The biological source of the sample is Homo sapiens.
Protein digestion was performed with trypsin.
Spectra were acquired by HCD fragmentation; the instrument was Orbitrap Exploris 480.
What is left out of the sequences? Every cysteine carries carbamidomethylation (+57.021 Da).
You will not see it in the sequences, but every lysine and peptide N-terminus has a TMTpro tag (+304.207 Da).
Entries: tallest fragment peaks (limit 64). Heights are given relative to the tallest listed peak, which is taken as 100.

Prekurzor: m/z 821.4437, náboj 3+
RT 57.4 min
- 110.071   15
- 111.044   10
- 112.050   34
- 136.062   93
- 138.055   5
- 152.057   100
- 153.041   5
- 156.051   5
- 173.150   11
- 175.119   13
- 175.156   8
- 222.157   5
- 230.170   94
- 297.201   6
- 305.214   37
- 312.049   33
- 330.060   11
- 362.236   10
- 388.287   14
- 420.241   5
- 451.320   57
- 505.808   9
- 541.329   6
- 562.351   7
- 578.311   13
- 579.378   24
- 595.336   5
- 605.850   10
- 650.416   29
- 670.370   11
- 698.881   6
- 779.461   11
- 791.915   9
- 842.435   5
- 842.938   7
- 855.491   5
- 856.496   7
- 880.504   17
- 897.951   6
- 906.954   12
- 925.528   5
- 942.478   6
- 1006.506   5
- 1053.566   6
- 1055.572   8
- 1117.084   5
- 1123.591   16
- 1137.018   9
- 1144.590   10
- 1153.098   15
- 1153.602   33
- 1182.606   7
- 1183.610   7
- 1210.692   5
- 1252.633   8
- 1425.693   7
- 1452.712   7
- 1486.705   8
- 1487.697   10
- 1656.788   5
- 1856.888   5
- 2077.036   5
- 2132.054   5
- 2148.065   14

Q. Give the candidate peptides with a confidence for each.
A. GSEKAEEGGETEAQK, probability 0.99

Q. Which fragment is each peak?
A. 451.320 (y1 +K), 579.378 (y2 +Q), 650.416 (y3 +A), 779.461 (y4 +E), 880.504 (y5 +T), 1123.591 (y8 +GGE), 1252.633 (y9 +E), 1452.712 (y11 +AE), 362.236 (b1 +G), 578.311 (b3 +SE), 505.808 (b4^2 +K), 541.329 (b5^2 +A), 1210.692 (b6 +E), 605.850 (b6^2), 670.370 (b7^2 +E), 698.881 (b8^2 +G), 791.915 (b10^2 +GE), 842.435 (b11^2 +T), 906.954 (b12^2 +E), 942.478 (b13^2 +A), 1006.506 (b14^2 +Q), 562.351 (y2-17), 897.951 (b12-18^2), 305.214 (cleaved tag), 842.938 (b11^2 13C)

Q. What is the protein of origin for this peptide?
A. SH3 domain-binding glutamic acid-rich protein (SH3BGR, P55822), residues 168 to 182.